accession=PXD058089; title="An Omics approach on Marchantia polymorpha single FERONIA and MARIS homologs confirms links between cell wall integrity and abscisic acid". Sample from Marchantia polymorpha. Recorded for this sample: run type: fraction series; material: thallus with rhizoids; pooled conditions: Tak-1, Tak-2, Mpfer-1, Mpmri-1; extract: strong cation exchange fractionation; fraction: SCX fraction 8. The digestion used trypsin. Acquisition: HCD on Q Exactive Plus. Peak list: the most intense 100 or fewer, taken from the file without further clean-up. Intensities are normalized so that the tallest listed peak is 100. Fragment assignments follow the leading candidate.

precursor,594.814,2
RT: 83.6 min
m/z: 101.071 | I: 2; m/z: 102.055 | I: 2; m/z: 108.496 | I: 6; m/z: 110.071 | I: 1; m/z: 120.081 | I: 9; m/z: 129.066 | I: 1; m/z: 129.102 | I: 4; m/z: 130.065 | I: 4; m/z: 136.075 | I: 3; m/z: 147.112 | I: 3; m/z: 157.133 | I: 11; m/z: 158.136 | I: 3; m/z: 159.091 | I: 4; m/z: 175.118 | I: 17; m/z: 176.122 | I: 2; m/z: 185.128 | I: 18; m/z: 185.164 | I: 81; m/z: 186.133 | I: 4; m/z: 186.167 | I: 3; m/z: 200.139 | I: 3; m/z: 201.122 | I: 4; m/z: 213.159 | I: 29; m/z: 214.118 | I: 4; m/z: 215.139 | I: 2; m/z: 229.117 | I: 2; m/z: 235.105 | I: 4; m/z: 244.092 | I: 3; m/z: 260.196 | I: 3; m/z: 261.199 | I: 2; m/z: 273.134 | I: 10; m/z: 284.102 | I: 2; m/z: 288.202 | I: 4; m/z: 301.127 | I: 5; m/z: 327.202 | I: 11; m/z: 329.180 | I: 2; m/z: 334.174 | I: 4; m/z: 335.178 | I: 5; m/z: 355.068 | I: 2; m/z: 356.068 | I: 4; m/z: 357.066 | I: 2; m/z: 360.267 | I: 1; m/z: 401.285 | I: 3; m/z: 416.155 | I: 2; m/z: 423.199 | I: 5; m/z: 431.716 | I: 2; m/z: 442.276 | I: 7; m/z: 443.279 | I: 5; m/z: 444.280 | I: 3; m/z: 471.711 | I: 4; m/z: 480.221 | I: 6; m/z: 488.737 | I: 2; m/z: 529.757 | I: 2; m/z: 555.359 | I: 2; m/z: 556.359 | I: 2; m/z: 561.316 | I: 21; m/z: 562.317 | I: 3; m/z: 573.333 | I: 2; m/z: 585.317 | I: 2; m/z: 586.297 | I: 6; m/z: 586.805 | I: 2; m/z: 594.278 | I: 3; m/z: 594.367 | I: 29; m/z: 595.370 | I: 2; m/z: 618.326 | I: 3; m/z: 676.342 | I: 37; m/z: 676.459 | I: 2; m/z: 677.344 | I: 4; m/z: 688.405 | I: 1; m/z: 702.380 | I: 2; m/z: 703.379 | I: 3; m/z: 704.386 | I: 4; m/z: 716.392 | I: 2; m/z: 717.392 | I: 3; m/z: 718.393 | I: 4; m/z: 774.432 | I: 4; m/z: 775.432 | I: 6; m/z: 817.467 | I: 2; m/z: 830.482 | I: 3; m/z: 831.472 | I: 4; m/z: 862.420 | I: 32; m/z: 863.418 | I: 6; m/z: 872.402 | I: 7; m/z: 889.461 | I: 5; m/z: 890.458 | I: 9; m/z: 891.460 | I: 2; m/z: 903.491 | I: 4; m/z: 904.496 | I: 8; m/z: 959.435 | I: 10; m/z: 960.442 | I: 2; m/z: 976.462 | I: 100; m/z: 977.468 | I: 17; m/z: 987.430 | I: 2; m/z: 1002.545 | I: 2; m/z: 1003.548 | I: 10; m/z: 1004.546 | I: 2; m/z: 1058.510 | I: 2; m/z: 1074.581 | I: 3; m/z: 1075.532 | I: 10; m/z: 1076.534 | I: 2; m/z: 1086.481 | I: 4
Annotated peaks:
175.118  y1
288.202  y2
401.285  y3
561.316  y4
676.342  y5
862.420  y6
431.716  y6++
976.462  y7
488.737  y7++
1075.532  y8
213.159  b2
327.202  b3
423.199  y6-NH3++
959.435  y7-NH3
480.221  y7-NH3++
1058.510  y8-NH3
529.757  y8-NH3++
185.164  a2
586.297  parent-NH3++
214.118  internal-VN
273.134  internal-NW-CO
301.127  internal-NW
416.155  internal-NWD
159.091  imm(W)
176.122  y1 13C
186.167  a2 13C
562.317  y4 13C
677.344  y5 13C
863.418  y6 13C
960.442  y7-NH3 13C
977.468  y7 13C
1076.534  y8 13C
Best match: LVNWDC[+57.0215]ILR
Confidence: very high
Modifications: carbamidomethylation on C6
Elemental formula: C53H85N15O14S
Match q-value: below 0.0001
Species: Marchantia polymorpha
Neutral mass: 1187.613 Da